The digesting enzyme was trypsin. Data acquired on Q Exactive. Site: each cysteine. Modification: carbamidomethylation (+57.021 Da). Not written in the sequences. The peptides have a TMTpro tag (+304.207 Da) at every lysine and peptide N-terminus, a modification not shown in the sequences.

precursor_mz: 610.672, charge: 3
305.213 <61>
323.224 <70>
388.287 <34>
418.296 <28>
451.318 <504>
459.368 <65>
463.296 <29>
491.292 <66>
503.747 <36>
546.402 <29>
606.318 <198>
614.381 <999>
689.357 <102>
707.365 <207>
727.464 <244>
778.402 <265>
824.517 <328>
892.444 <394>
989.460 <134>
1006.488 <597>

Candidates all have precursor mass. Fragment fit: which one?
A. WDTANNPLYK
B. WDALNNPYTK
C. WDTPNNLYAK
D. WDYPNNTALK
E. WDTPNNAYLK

Candidate A. Matching the b and y ions to the spectrum gives 10 for A, 3 for B, 4 for C, 3 for D and 5 for E.

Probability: 99%
Interpreted peaks:
cleaved tag 305.21
y1 451.32
a1 463.30
b1 491.29
b2 606.32
y2 614.38
b3-H2O 689.36
b3 707.37
y3 727.46
b4 778.40
y4 824.52
b5 892.44
b6-NH3 989.46
b6 1006.49